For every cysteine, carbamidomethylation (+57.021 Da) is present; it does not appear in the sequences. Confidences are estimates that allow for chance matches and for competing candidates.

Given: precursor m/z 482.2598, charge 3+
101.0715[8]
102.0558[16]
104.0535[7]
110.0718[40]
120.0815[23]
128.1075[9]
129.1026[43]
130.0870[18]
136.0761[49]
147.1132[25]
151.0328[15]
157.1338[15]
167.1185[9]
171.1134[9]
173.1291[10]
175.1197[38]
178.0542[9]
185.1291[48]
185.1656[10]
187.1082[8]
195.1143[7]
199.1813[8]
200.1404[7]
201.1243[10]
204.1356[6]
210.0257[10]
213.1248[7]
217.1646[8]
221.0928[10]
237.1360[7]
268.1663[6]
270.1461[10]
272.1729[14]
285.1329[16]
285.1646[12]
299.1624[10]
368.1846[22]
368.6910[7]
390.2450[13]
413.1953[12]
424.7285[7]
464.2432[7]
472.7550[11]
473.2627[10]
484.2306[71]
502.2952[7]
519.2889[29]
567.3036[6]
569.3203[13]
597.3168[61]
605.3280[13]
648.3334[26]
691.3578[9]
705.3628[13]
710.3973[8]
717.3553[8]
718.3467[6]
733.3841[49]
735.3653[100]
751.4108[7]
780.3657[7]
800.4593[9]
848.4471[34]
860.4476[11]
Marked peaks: 175.1197 y1 +R | 390.2450 y3 +SK | 519.2889 y4 +E | 648.3334 y5 +E | 735.3653 y6 +S | 368.1846 y6(2+) | 848.4471 y7 +I | 424.7285 y7(2+) | 285.1329 b2 +HF | 413.1953 b3 +Q | 484.2306 b4 +A | 597.3168 b5 +I | 299.1624 b5(2+) | 710.3973 b6 +I | 717.3553 y6-H2O | 718.3467 y6-NH3 | 472.7550 y8-NH3(2+) | 569.3203 a5 | 157.1338 AI-CO internal | 173.1291 IS-CO internal | 185.1291 AI internal | 201.1243 IS internal | 101.0715 imm(Q) | 102.0558 imm(E) | 110.0718 imm(H) | 120.0815 imm(F)
Hits:
1. HFQAIISEESKR | very high, 99%
Modifications: none
Molecular formula: C63H101N19O20
Calculated monoisotopic mass: 1443.7470 Da
Explained intensity: 58%
Bonds covered: 9 of 11
Protein: Tryptophan synthase beta chain (trpB, A0ABT6TQ94)
Neutral mass: 1443.758 Da

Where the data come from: Sample organism: Cohnella sp. Sample details: strain: 56 VKM B-36720; genome: JAZDQE000000000; material: culture supernatant (secretome); extract: in-gel tryptic digest. Proteins were digested with trypsin. Instrument and fragmentation method: Q Exactive HF, HCD.